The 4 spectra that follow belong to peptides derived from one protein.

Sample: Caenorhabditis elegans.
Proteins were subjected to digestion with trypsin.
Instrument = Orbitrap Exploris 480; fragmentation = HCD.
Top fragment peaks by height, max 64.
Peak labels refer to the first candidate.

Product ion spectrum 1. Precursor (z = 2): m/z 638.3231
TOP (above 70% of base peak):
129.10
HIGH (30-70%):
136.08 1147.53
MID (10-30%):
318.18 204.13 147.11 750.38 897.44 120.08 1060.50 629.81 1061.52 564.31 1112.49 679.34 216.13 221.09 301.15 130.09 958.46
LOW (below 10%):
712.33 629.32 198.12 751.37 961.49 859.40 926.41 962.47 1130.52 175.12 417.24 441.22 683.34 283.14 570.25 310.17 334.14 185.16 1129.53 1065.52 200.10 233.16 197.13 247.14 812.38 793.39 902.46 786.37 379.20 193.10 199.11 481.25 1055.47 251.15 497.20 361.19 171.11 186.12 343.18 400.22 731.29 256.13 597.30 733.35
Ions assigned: F immonium at 120.08, y1-H2O+ at 129.10, y1-NH3+ at 130.09, Y immonium at 136.08, y1+ at 147.11, y2-H2O+ at 186.12, b2-H2O+ at 198.12, b2-NH3+ at 199.11, y2+ at 204.13, b2+ at 216.13, int. FV at 247.14, y3-NH3+ at 301.15, y3+ at 318.18, int. FAD at 334.14, b3-H2O+ at 361.19, b3+ at 379.20, y4-NH3+ at 400.22, y4+ at 417.24, int. YFAD at 497.20, y5+ at 564.31, b5+ at 597.30, precursor-H2O++ at 629.32, precursor-NH3++ at 629.81, y6+ at 679.34, b6+ at 712.33, y7-NH3+ at 733.35, y7+ at 750.38, b7+ at 859.40, y8+ at 897.44, b8+ at 958.46, b9-NH3+ at 1055.47, y9+ at 1060.50, b10-NH3+ at 1112.49, b10+ at 1129.53, y10-NH3+ at 1130.52, y10+ at 1147.53
First choice: KSYFADFVNGK (confidence 0.99)

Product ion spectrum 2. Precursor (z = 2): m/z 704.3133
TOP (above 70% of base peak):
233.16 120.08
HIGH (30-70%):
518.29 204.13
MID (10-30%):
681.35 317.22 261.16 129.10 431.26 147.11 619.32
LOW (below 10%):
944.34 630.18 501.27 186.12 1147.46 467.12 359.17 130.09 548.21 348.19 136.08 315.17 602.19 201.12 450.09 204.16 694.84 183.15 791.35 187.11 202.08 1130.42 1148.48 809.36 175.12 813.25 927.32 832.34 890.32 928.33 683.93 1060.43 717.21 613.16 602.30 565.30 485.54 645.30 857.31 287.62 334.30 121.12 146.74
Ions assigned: F immonium at 120.08, y1-H2O+ at 129.10, y1-NH3+ at 130.09, Y immonium at 136.08, y1+ at 147.11, y2-H2O+ at 186.12, y2-NH3+ at 187.11, int. IS at 201.12, int. SN at 202.08, y2+ at 204.13, a2+ at 233.16, b2+ at 261.16, int. SNI at 315.17, y3+ at 317.22, b3+ at 348.19, y4+ at 431.26, y5-NH3+ at 501.27, y5+ at 518.29, y6+ at 681.35, y7+ at 832.34, b8+ at 890.32, y10+ at 1060.43, y11+ at 1147.46
First choice: FISGNGC(triox)YSNIGK (confidence 0.90)

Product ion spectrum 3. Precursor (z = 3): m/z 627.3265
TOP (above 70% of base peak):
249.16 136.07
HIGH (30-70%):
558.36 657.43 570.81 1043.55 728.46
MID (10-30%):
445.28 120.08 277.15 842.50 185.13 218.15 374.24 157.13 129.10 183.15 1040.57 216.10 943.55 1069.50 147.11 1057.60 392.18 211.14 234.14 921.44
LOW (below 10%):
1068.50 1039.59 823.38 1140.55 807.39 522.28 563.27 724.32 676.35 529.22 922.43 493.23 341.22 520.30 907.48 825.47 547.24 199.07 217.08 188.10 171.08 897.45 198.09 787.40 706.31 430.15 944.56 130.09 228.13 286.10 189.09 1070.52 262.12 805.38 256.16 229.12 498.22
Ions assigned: y1-H2O+ at 129.10, y1-NH3+ at 130.09, Y immonium at 136.07, y1+ at 147.11, int. LA-CO at 157.13, int. TS-H2O at 171.08, int. LA at 185.13, int. NT-CO at 188.10, int. TS at 189.09, int. NT-H2O at 198.09, int. DT-H2O at 199.07, int. NT at 216.10, int. DT at 217.08, y2+ at 218.15, int. AGV at 228.13, int. ID at 229.12, a2+ at 249.16, b2+ at 277.15, int. VLAG at 341.22, y4+ at 374.24, b3+ at 392.18, y5+ at 445.28, b4+ at 493.23, y11-H2O++ at 520.30, y6+ at 558.36, y7+ at 657.43, b7+ at 724.32, y8+ at 728.46, b8-H2O+ at 805.38, b8+ at 823.38, y9-NH3+ at 825.47, y9+ at 842.50, y10+ at 943.55, y11-H2O+ at 1039.59, y11-NH3+ at 1040.57, y11+ at 1057.60
First choice: YIDTSSGVNTNAVLAGVAK (confidence 0.90)

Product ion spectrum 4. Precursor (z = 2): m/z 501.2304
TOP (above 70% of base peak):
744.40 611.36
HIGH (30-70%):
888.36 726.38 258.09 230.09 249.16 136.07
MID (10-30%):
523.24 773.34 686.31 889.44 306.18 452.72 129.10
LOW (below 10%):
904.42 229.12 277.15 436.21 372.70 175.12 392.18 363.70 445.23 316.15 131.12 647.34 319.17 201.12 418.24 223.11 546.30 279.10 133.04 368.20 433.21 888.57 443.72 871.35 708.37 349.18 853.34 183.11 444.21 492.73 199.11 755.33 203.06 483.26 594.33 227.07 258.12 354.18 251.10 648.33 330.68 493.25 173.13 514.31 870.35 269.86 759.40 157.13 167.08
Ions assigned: Y immonium at 136.07, y1+ at 175.12, a2+ at 201.12, b2+ at 229.12, b3+ at 316.15, y3+ at 349.18, y4+ at 436.21, y5+ at 523.24, y6+ at 686.31, y7-H2O+ at 755.33, y7+ at 773.34, y8-H2O+ at 870.35, y8-NH3+ at 871.35, y8+ at 888.36
First choice: LN(deam)SYSSSSR (confidence 0.99)

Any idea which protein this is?
Zinc metalloproteinase nas-34 (hch-1, Q21059).

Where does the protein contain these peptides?
KSYFADFVNGK (20-30), YIDTSSGVNTNAVLAGVAK (141-159), LNSYSSSSR (171-179), FISGNGCYSNIGK (185-197).

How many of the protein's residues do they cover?
In residues: 52 of 605, or 9%.